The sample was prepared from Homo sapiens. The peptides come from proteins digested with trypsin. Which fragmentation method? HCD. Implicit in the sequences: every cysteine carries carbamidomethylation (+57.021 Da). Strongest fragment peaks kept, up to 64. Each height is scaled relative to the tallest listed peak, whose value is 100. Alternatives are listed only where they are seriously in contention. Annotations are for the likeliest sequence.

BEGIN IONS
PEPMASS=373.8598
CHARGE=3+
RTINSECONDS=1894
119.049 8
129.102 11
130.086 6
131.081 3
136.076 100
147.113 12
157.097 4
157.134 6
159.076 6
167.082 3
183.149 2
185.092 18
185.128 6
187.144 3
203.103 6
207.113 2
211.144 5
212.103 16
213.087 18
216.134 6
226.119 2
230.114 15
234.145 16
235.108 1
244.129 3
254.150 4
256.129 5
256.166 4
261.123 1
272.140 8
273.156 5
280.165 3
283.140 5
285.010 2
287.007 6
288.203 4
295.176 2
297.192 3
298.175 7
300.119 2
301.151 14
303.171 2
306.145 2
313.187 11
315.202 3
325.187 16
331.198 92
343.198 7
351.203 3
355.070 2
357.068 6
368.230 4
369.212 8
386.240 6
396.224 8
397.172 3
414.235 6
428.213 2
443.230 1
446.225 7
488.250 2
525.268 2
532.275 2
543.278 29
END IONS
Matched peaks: 147.113 y1 +K, 234.145 y2 +S, 331.198 y3 +P, 446.225 y4 +D, 543.278 y5 +P, 272.140 y5^2+, 185.128 b2 +LA, 343.198 b4 +SA, 414.235 b5 +A, 129.102 y1-H2O, 130.086 y1-NH3, 216.134 y2-H2O, 313.187 y3-H2O, 157.097 y3-H2O^2+, 428.213 y4-H2O, 525.268 y5-H2O, 254.150 b3-H2O, 325.187 b4-H2O, 396.224 b5-H2O, 157.134 a2, 315.202 a4, 386.240 a5, 131.081 internal-AS-CO, 159.076 internal-AS, 167.082 internal-PS-H2O, 185.092 internal-PS, 207.113 internal-AY-CO, 212.103 internal-ASA-H2O, 213.087 internal-PD, 230.114 internal-ASA, 235.108 internal-AY, 261.123 internal-YP, 300.119 internal-DPS, 301.151 internal-ASAA, 306.145 internal-AAY, 397.172 internal-PDPS, 136.076 Imm-Y
Peptide candidates:
#1 LASAAYPDPSK (0.99)
Modified residues: none
Precursor mass error: -2.9 ppm
Cleavages seen: 8 of 10
Organism: Homo sapiens
Order taken from the database: L1-A2, S3-A4